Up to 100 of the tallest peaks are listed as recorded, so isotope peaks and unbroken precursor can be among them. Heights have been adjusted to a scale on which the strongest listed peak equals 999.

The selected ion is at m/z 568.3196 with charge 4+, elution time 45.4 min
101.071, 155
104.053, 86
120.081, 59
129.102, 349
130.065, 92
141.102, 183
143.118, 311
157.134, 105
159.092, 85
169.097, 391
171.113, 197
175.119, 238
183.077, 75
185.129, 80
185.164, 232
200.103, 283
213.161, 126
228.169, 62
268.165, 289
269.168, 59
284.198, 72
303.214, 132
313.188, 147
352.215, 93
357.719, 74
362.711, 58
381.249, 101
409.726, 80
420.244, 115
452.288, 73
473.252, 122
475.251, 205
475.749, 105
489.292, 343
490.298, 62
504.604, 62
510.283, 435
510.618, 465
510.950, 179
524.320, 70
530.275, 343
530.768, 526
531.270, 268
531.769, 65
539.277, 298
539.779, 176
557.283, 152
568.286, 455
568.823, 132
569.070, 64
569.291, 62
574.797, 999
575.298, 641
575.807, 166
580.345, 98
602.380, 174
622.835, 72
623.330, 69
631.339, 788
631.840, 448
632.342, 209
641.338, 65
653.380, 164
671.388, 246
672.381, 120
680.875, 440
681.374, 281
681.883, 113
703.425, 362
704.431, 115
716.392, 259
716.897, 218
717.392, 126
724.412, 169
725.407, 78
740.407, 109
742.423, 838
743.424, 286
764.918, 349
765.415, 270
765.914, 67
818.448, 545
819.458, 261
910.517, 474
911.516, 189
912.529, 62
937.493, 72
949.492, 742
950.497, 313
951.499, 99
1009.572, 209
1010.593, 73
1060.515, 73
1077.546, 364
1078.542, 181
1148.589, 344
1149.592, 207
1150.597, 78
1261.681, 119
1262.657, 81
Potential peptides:
* GLVKWSAPAVLAQMDTLWKR 0.99
Calculated monoisotopic mass: 2269.2405 Da
Explained intensity: 88%
Backbone bonds with an ion: 15 of 19
Protein: Tetratricopeptide TPR_2 repeat protein (Amuc_0544, B2UP12)
Position in protein: 976-995
Observed mass: 2269.249 Da
Residues whose order the peaks leave open: G1-L2, V3-S6
Fragment matches:
immonium Q: 101.07
immonium M: 104.05
internal-AP-CO: 141.10
a2: 143.12
internal-LA-CO: 157.13
immonium W: 159.09
internal-AP: 169.10
b2: 171.11
y1: 175.12
internal-LA: 185.13
internal-LV-CO: 185.16
internal-AQ: 200.10
internal-LV: 213.16
internal-VK: 228.17
internal-PAV: 268.17
internal-PAV isotope: 269.17
internal-AVL: 284.20
y2: 303.21
internal-LAQ: 313.19
y5++: 352.22
b7-H2O++: 362.71
b4-NH3: 381.25
y6++: 409.73
b8++: 420.24
internal-PAVLA: 452.29
internal-KWSA: 473.25
y7++: 475.25
y7++ isotope: 475.75
y3: 489.29
y3 isotope: 490.30
y13+++: 510.28
y13+++ isotope: 510.62
y13+++ 2nd isotope: 510.95
y8-H2O++: 530.28
y8-NH3++: 530.77
y8-NH3++ isotope: 531.27
y8-NH3++ 2nd isotope: 531.77
y8++: 539.28
y8++ isotope: 539.78
y9++: 574.80
y9++ isotope: 575.30
internal-PAVLAQ: 580.35
y4: 602.38
y10-NH3++: 622.84
y10++: 631.34
y10++ isotope: 631.84
y10++ 2nd isotope: 632.34
b6-H2O: 653.38
b6: 671.39
y11++: 680.88
y11++ isotope: 681.37
y5: 703.43
y5 isotope: 704.43
y12++: 716.39
y12++ isotope: 716.90
y12++ 2nd isotope: 717.39
b7-H2O: 724.41
b7: 742.42
b7 isotope: 743.42
y13++: 764.92
y13++ isotope: 765.42
y13++ 2nd isotope: 765.91
y6: 818.45
y6 isotope: 819.46
b9: 910.52
b9 isotope: 911.52
y7: 949.49
y7 isotope: 950.50
y7 2nd isotope: 951.50
b10: 1009.57
y8-NH3: 1060.52
y8: 1077.55
y8 isotope: 1078.54
y9: 1148.59
y9 isotope: 1149.59
y9 2nd isotope: 1150.60
y10: 1261.68

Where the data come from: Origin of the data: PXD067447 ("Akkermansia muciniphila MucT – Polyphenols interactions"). Species of origin: Akkermansia muciniphila ATCC BAA-835. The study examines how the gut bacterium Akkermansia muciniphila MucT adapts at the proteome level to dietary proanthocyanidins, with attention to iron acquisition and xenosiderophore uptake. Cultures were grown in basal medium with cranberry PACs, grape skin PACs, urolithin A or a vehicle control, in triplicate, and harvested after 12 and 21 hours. Sample details: strain: MucT (ATCC BAA-835); material: cells; medium: basal medium; treatment: vehicle control; time: 12 h. Proteolytic enzyme: trypsin. Fragmentation by HCD; spectra measured on Orbitrap Exploris 480.